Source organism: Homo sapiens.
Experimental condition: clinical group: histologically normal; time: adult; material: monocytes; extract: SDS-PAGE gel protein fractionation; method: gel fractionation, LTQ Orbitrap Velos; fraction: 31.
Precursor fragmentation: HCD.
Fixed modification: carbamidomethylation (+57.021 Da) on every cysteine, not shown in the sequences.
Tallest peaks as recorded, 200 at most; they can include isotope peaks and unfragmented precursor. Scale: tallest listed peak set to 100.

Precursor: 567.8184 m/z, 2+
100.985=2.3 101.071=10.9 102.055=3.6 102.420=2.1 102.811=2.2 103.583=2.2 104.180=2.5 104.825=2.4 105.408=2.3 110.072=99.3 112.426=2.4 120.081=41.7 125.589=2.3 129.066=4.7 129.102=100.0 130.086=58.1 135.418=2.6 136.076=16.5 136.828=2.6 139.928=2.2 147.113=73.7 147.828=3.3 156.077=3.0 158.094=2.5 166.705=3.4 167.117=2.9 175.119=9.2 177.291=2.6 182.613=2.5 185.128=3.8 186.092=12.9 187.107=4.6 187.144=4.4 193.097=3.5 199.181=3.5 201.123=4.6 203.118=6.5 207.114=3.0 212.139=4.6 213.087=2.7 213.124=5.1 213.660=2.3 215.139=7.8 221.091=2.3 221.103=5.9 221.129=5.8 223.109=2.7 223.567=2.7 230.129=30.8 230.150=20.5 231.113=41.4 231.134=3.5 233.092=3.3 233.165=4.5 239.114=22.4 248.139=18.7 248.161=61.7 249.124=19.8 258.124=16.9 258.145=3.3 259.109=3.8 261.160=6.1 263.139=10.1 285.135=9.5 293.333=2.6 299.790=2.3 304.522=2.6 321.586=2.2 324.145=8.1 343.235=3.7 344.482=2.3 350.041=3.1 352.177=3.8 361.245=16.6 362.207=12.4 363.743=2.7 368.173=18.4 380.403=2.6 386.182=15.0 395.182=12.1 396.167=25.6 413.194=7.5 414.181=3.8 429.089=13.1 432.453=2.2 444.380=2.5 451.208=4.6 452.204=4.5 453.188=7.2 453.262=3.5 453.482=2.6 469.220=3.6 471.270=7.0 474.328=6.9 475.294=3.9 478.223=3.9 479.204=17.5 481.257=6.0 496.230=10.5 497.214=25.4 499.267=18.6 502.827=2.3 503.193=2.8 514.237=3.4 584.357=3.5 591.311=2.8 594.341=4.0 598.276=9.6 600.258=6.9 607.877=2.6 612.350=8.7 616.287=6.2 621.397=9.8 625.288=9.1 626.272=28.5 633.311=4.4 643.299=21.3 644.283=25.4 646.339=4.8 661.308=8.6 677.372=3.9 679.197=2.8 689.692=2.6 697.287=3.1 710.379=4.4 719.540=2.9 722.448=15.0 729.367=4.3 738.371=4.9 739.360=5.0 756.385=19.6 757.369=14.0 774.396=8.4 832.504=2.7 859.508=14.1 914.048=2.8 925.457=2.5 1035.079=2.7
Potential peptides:
1) QFHTFLLTK (confidence 0.99)
Modifications: none
Chemical formula: C55H83N13O13
Calculated mass: 1133.6233 Da
Error: -1.0 ppm
Share of listed intensity explained: 68%
Precursor neutral mass: 1133.622 Da
Order not fixed by the main ion series: Q1-F2
Marked peaks:
mz,ion
101.071,a1
110.072,immonium H
120.081,immonium F
129.102,y1-H2O
130.086,y1-NH3
147.113,y1
187.144,internal LT-CO
215.139,internal LT
221.103,internal HT-H2O
221.129,internal TF-CO
230.150,y2-H2O
231.113,internal TF-H2O
233.165,internal FL-CO
239.114,internal HT
248.139,a2
248.161,y2
249.124,internal TF
258.124,b2-H2O
259.109,b2-NH3
261.160,internal FL
285.135,internal FH
343.235,y3-H2O
361.245,y3
362.207,internal TFL
368.173,internal FHT-H2O
386.182,internal FHT
395.182,b3-H2O
396.167,b3-NH3
413.194,b3
474.328,y4
475.294,internal TFLL
496.230,b4-H2O
497.214,b4-NH3
499.267,internal HTFL
514.237,b4
621.397,y5
633.311,a5
643.299,b5-H2O
644.283,b5-NH3
661.308,b5
722.448,y6
756.385,b6-H2O
757.369,b6-NH3
774.396,b6
859.508,y7